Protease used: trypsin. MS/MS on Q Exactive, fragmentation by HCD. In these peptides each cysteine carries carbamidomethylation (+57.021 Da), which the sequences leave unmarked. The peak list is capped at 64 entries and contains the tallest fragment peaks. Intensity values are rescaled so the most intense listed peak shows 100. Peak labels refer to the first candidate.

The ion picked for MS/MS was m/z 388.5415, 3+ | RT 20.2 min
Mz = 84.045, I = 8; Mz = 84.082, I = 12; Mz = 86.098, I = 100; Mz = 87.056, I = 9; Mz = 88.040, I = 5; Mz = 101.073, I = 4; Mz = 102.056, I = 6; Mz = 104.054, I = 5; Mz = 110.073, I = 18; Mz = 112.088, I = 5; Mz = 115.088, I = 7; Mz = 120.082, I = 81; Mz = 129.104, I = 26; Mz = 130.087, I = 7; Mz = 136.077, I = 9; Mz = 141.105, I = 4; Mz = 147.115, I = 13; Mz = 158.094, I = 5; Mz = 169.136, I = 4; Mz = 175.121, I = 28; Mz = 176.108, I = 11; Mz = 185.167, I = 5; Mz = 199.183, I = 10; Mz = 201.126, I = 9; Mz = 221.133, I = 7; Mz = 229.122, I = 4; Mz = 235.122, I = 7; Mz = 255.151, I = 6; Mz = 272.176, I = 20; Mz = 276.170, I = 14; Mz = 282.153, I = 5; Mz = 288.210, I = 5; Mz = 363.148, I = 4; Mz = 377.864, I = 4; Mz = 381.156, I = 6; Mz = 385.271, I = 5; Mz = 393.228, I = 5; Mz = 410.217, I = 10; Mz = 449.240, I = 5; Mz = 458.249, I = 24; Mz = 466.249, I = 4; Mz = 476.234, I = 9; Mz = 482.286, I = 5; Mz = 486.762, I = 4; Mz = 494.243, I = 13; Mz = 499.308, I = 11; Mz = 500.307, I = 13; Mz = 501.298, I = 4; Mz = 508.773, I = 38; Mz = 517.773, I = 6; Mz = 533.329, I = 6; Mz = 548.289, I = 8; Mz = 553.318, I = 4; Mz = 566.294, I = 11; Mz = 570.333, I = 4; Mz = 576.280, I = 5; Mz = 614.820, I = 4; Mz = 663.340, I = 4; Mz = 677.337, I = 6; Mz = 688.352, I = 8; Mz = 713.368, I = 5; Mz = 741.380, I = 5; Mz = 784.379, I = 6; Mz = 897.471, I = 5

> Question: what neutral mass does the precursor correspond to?
The value is 1162.603 Da, the product of (m/z − 1.00728) and 3.

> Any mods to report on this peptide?
No, none.

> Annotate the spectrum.
y1 +R (175.121), y2 +T (276.170), y5 +PWE (688.352), y6³⁺ +R (282.153), y7²⁺ +A (458.249), y8²⁺ +T (508.773), y1-NH3 (158.094), y7-H2O (897.471), y7-H2O²⁺ (449.240), a2 (221.133), imm. E-H2O (84.045), imm. E (102.056), imm. R-NH3 (112.088), imm. F (120.082)

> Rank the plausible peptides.
* FTARPWETR (prob. 99%)